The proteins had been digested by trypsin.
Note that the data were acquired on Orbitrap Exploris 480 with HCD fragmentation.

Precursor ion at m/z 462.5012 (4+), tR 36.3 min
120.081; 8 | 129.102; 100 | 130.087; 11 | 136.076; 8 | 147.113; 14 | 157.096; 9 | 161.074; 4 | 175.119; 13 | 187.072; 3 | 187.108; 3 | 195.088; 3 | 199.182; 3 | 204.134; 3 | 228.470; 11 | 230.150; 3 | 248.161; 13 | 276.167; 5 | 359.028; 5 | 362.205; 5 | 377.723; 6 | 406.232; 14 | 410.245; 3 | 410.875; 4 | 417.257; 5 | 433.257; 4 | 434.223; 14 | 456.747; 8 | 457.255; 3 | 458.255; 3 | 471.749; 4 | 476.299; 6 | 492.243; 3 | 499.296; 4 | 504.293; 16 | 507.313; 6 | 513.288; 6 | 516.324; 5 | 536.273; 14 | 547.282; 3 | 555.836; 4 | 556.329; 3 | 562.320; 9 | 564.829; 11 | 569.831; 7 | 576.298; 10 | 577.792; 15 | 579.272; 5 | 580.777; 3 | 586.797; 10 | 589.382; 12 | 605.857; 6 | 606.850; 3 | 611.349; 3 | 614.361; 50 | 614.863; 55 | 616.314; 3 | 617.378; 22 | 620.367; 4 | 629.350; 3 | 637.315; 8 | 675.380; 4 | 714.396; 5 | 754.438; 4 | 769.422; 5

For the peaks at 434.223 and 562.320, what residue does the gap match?
Spacing 128.097 -> lysine (K), residue mass 128.095.

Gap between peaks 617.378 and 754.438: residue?
Delta = 137.060; match: histidine (H) (residue mass 137.059).

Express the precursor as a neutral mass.
1845.976 Da, where the mass equals 4 times (m/z − 1.00728).

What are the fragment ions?
ion	m/z
y1	147.113
y2	248.161
y4	434.223
y5	562.320
y10^2+	547.282
y11^3+	410.875
b3	433.257
b4	504.293
b5	617.378
b6	754.438
b6^2+	377.723
b7^2+	406.232
b8^2+	471.749
b9^2+	536.273
b10^2+	586.797
y1-H2O	129.102
y1-NH3	130.087
y2-H2O	230.150
b10-H2O^2+	577.792
a4	476.299
a5	589.382
Imm-Y	136.076

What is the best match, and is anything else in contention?
RYLAIHGMETLKGETK (0.99)

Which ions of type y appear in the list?
y1, y2, y4, y5, y10 and y11.

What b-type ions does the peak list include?
b3, b4, b5, b6, b7, b8, b9 and b10.

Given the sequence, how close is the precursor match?
Referenced to the computed m/z of 462.5016, the error is -0.8 ppm.

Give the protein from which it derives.
Zinc finger protein 346 (ZNF346, Q9UL40), residues 103 to 118.